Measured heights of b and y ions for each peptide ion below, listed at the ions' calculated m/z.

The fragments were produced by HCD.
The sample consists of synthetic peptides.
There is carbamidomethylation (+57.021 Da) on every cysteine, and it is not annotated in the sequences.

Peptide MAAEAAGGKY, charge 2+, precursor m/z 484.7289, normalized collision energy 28
182.081 [8] "y1"
203.085 [73] "b2"
248.132 [1] "y5++"
274.122 [31] "b3"
283.650 [1] "y6++"
310.176 [7] "y2"
348.172 [1] "y7++"
367.198 [7] "y3"
383.690 [3] "y8++"
394.192 [1] "b9++"
403.165 [12] "b4"
419.209 [2] "y9++"
424.219 [27] "y4"
474.202 [5] "b5"
495.256 [34] "y5"
545.239 [3] "b6"
566.293 [52] "y6"
602.260 [1] "b7"
659.282 [2] "b8"
695.336 [33] "y7"
766.373 [100] "y8"
787.377 [2] "b9"
837.410 [56] "y9"

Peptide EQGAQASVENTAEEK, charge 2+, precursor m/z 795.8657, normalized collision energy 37
147.113 [27] "y1"
258.108 [32] "b2"
276.155 [43] "y2"
315.130 [29] "b3"
386.167 [11] "b4"
405.198 [43] "y3"
476.235 [68] "y4"
577.283 [53] "y5"
585.263 [8] "b6"
691.326 [61] "y6"
820.368 [80] "y7"
919.437 [34] "y8"
1006.469 [100] "y9"
1077.506 [84] "y10"
1205.564 [19] "y11"
1333.623 [22] "y13"

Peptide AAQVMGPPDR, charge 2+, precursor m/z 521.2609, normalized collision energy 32
143.081 [19] "b2"
175.119 [17] "y1"
271.140 [50] "b3"
336.660 [3] "y6++"
370.208 [16] "b4"
387.199 [4] "y3"
450.224 [1] "y8++"
484.251 [38] "y4"
501.249 [2] "b5"
541.273 [91] "y5"
672.313 [100] "y6"
771.382 [55] "y7"
899.440 [9] "y8"

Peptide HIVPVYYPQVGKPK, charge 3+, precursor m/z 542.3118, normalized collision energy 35
147.113 [26] "y1"
224.139 [3] "b4++"
244.166 [41] "y2"
251.150 [43] "b2"
350.219 [79] "b3"
372.261 [4] "y3"
377.235 [89] "y7++"
429.282 [22] "y4"
436.737 [3] "b7++"
447.271 [7] "b4"
458.766 [12] "y8++"
528.350 [41] "y5"
546.340 [74] "b5"
627.338 [5] "b11++"
656.409 [18] "y6"
709.403 [79] "b6"
753.462 [100] "y7"
872.466 [19] "b7"
916.525 [9] "y8"
1079.588 [6] "y9"

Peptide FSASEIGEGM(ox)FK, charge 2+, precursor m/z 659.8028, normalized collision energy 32
147.113 [56] "y1"
235.108 [51] "b2"
294.181 [21] "y2"
306.145 [17] "b3"
498.238 [51] "y4"
684.302 [100] "y6"
797.386 [55] "y7"
1013.461 [47] "y9"
1171.530 [21] "y11"

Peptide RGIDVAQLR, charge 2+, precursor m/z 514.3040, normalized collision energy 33
175.119 [93] "y1"
288.203 [8] "y2"
306.677 [10] "b6++"
327.214 [6] "b3"
351.201 [8] "y6++"
416.262 [8] "y3"
442.241 [97] "b4"
487.299 [23] "y4"
541.309 [28] "b5"
586.367 [100] "y5"
612.346 [32] "b6"
701.394 [20] "y6"
740.405 [61] "b7"
814.478 [5] "y7"
853.489 [20] "b8"
871.500 [46] "y8"

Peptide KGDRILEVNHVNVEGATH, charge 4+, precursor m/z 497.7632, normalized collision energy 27
156.077 [64] "y1"
186.124 [5] "b2"
257.124 [15] "y2"
307.151 [2] "y6++"
328.162 [3] "y3"
342.214 [2] "b6++"
385.183 [35] "y4"
388.216 [55] "b10+++"
406.735 [3] "b7++"
413.706 [8] "y8++"
421.239 [33] "b11+++"
459.253 [58] "b12+++"
482.236 [12] "y9++"
492.276 [17] "b13+++"
513.291 [22] "b9++"
514.226 [39] "y5"
535.290 [8] "b14+++"
539.257 [4] "y10++"
554.297 [10] "b15+++"
563.301 [6] "y15+++"
581.820 [100] "b10++"
588.791 [5] "y11++"
611.659 [5] "b17+++"
613.294 [31] "y6"
620.650 [85] "y17+++"
631.354 [10] "b11++"
653.313 [5] "y12++"
688.376 [7] "b12++"
727.337 [94] "y7"
737.910 [5] "b13++"
802.431 [6] "b14++"
826.405 [6] "y8"
830.942 [12] "b15++"
866.460 [16] "b16++"
1025.574 [5] "b9"

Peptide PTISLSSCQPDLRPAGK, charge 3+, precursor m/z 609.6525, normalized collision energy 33
147.113 [6] "y1"
199.108 [40] "b2"
204.134 [5] "y2"
275.171 [1] "y3"
312.192 [7] "b3"
321.208 [17] "y6++"
372.224 [16] "y4"
399.224 [13] "b4"
427.248 [27] "y8++"
491.277 [1] "y9++"
512.308 [7] "b5"
528.325 [10] "y5"
571.293 [6] "y10++"
599.340 [6] "b6"
614.809 [10] "y11++"
641.409 [52] "y6"
658.325 [26] "y12++"
686.372 [2] "b7"
714.867 [13] "y13++"
728.367 [1] "b13++"
756.436 [10] "y7"
758.383 [35] "y14++"
814.925 [18] "y15++"
846.403 [2] "b8"
853.489 [100] "y8"
865.449 [12] "y16++"
974.461 [2] "b9"
981.548 [10] "y9"
1141.578 [6] "y10"
1228.610 [7] "y11"
1299.625 [1] "b12"
1315.642 [9] "y12"
1428.726 [1] "y13"
1515.758 [3] "y14"

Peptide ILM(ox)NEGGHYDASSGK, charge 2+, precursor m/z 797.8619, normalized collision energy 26
147.113 [4] "y1"
204.134 [15] "y2"
227.175 [16] "b2"
291.166 [17] "y3"
374.211 [20] "b3"
378.198 [17] "y4"
449.235 [27] "y5"
488.254 [4] "b4"
489.717 [1] "y10++"
554.239 [1] "y11++"
564.262 [16] "y6"
611.260 [6] "y12++"
617.296 [16] "b5"
652.782 [28] "b12++"
674.318 [1] "b6"
684.778 [100] "y13++"
696.298 [1] "b13++"
727.326 [20] "y7"
731.339 [2] "b7"
741.320 [50] "y14++"
864.385 [14] "y8"
868.398 [10] "b8"
921.406 [14] "y9"
978.428 [54] "y10"
1031.462 [7] "b9"
1107.470 [14] "y11"
1146.488 [15] "b10"
1217.526 [7] "b11"
1221.513 [38] "y12"
1304.558 [13] "b12"
1368.548 [15] "y13"
1391.590 [3] "b13"
1448.611 [2] "b14"